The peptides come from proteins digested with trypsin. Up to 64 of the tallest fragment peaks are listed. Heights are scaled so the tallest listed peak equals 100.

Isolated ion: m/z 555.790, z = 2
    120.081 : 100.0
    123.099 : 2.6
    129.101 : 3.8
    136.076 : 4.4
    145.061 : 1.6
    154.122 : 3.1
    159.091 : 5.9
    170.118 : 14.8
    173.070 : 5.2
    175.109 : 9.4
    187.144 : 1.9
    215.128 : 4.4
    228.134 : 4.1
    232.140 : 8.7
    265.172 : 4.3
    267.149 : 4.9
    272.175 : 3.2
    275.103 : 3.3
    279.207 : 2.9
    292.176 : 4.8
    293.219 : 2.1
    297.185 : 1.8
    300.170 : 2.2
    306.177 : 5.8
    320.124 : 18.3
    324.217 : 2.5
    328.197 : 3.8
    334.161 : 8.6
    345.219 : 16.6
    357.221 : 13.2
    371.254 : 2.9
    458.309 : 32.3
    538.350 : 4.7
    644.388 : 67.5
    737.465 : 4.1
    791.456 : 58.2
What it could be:
1) DGFFWILGR (99%)
Modified residues: none; Explained intensity: 69%; Cleavages seen: 4 of 8; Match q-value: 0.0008; Measured neutral mass: 1109.565 Da; Order not fixed by the main ion series: D1-F3, G8-R9
Matched peaks: 120.081 is imm(F); 644.388 is y5+; 791.456 is y6+; 458.309 is y4+; 320.124 is b3+; 232.140 is y2+; 159.091 is imm(W); 328.197 is y3-NH3+; 272.175 is int WI-CO; 300.170 is int WI; 145.061 is a2+